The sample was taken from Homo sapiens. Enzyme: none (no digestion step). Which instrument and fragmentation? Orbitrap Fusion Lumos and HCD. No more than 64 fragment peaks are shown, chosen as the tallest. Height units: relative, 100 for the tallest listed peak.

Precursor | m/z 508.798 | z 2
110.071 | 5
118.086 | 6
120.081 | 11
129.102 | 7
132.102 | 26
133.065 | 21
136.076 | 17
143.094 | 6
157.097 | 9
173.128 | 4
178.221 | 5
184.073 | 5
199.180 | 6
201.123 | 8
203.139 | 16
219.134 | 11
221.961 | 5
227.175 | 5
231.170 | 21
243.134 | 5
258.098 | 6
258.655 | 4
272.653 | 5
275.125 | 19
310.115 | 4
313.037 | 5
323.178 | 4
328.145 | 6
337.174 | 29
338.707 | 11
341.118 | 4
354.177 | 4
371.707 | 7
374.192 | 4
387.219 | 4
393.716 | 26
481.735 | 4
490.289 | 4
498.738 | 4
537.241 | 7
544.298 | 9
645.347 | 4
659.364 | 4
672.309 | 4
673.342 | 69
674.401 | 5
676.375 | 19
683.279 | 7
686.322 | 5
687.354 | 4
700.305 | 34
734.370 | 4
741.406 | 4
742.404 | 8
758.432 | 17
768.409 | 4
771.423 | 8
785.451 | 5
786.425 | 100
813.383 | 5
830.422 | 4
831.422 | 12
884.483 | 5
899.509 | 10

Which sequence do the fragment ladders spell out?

From precursor m/z 508.798 and charge 2+, the neutral mass comes to 1015.581 Da.

b ions in order from the N-terminus, measured from a proton (1.007):
b2 275.125: +274.118 = perhaps H + H
b3 374.192: +99.067 = V
b5 544.298: +170.106 = a gap that may be A + V, or G + L/I (this step gives no order)
b6 673.342: +129.044 = E
b7 786.425: +113.083 = L/I
b8 899.509: +113.084 = L/I
Delta (MH+ - H2O - last b): 99.07 = V

What the steps support is [274.118 Da]V[170.106 Da]ELLV; they leave the rest open. L = Leu or Ile.

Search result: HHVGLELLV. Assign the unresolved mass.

HH weighs 274.118, for the gap of 274.118.
GL weighs 170.106, for the gap of 170.106.
Whole peptide: calculated 1015.581 Da, measured 1015.581.

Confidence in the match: 99%
Matched peaks:
immonium H 110.071
y1 118.086
int(VG-CO) 129.102
int(VG) 157.097
int(LL-CO) 199.180
int(LL) 227.175
y2 231.170
int(LE) 243.134
b5++ 272.653
b2 275.125
b6++ 337.174
b3 374.192
b7++ 393.716
b5 544.298
a6 645.347
b6 673.342
a7 758.432
b7-H2O 768.409
b7 786.425
b8 899.509